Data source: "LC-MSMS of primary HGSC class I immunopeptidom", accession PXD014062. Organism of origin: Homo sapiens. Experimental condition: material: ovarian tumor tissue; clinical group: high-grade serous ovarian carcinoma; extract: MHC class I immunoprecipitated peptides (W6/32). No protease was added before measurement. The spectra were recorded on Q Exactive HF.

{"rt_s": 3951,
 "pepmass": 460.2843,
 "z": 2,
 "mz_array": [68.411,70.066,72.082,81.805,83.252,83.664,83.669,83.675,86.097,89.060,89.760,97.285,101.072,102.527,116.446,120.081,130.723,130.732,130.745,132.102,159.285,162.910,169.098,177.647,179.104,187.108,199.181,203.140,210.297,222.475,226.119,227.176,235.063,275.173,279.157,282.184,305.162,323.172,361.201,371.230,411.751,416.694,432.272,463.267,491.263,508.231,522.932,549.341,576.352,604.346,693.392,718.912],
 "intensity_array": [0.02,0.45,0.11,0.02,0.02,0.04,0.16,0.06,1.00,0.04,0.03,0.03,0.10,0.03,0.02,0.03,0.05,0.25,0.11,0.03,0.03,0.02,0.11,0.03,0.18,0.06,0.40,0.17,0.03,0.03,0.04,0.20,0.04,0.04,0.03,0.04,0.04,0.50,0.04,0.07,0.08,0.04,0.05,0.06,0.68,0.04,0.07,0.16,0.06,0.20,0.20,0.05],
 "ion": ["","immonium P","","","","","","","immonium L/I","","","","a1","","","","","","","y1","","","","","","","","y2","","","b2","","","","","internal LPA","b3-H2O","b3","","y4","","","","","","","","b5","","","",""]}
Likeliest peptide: QPPLLPAAL 60% / another sequence or form 40%
Neutral mass: 918.554 Da